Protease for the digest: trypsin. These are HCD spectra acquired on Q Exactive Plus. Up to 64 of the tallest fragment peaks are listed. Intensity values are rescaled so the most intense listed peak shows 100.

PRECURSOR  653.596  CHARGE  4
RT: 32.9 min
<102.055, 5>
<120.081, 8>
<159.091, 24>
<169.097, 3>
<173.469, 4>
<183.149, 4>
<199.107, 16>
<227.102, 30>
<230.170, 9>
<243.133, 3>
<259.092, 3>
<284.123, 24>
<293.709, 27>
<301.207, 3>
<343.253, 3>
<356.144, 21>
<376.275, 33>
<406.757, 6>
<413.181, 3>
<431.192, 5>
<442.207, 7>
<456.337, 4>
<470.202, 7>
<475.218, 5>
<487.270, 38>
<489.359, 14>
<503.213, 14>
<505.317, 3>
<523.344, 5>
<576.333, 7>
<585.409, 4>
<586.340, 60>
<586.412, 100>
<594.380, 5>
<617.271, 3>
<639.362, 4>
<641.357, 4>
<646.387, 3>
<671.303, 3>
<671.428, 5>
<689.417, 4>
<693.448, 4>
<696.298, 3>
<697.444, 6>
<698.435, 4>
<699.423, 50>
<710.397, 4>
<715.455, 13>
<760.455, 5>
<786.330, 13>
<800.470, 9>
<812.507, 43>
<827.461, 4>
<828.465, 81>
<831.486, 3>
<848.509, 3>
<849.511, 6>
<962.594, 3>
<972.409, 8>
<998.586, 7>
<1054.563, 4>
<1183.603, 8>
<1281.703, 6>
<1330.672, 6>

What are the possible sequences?
[TMT6plex]-AADVLEPEEFPADWPEPLK[TMT6plex] (confident)

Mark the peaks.
102.055 -> immonium E, 120.081 -> immonium F, 159.091 -> immonium W, 169.097 -> internal-PA, 199.107 -> internal-EP-CO, 227.102 -> internal-EP, 230.170 -> whole tag, 243.133 -> internal-LE, 259.092 -> internal-EE, 284.123 -> internal-PAD, 293.709 -> y(3) 2+, 301.207 -> b(1), 356.144 -> internal-EPE, 376.275 -> y(1), 406.757 -> y(5) 2+, 413.181 -> internal-WPE, 431.192 -> internal-FPAD, 470.202 -> internal-PADW, 487.270 -> b(3), 489.359 -> y(2), 503.213 -> internal-PEEF, 586.340 -> b(4), 586.412 -> y(3), 641.357 -> y(9) 2+, 671.303 -> internal-PEEFPA, 671.428 -> a(5), 696.298 -> internal-PADWPE, 697.444 -> y(4)-H2O, 699.423 -> b(5), 715.455 -> y(4), 800.470 -> a(6), 812.507 -> y(5), 828.465 -> b(6), 998.586 -> y(6), 1054.563 -> b(8), 1183.603 -> b(9), 1281.703 -> y(9), 1330.672 -> b(10)
Likely interfering peptide: [TMT6plex]-AQFIAATDAQAFIGFR (3+, m/z 652.69): 576.333 -> b(3), 639.362 -> y(5), 689.417 -> b(4), 710.397 -> y(6), 760.455 -> b(5), 831.486 -> b(6)